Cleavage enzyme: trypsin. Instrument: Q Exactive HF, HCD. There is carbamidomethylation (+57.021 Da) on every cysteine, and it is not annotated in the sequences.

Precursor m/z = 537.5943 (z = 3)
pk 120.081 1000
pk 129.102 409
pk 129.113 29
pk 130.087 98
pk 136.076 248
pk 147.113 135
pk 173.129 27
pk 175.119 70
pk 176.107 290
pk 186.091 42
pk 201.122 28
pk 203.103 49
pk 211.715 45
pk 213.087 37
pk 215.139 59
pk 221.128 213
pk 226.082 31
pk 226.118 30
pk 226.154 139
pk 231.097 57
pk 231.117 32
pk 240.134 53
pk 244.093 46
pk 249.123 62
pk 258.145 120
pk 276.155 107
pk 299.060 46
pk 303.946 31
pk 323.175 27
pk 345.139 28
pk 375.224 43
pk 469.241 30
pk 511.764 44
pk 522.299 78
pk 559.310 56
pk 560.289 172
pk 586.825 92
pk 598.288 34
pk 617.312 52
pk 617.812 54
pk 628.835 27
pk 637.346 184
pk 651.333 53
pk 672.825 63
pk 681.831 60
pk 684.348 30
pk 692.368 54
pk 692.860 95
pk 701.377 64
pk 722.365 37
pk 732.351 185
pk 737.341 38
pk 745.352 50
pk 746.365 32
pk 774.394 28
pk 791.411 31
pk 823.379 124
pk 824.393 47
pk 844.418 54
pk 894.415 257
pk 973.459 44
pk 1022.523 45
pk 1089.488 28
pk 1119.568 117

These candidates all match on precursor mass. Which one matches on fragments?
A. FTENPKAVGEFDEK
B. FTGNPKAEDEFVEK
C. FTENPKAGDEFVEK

Choice C, FTENPKAGDEFVEK.

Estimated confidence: 99%
Labelled peaks: 120.081 is imm(F); 129.102 is y1-H2O; 130.087 is y1-NH3; 147.113 is y1; 203.103 is internal TE-CO; 213.087 is internal TE-H2O; 221.128 is a2; 226.082 is internal EN-H2O; 226.154 is internal PK; 231.097 is internal TE; 231.117 is b2-H2O; 244.093 is internal EN; 249.123 is b2; 258.145 is y2-H2O; 276.155 is y2; 345.139 is internal TEN; 375.224 is y3; 469.241 is internal ENPK; 511.764 is y9(2+); 522.299 is y4; 560.289 is y10(2+); 617.312 is y11(2+); 617.812 is y11(2+) isotope; 651.333 is y5; 672.825 is y12-H2O(2+); 681.831 is y12(2+); 732.351 is y13(2+); 823.379 is y7; 894.415 is y8; 1022.523 is y9; 1089.488 is b10; 1119.568 is y10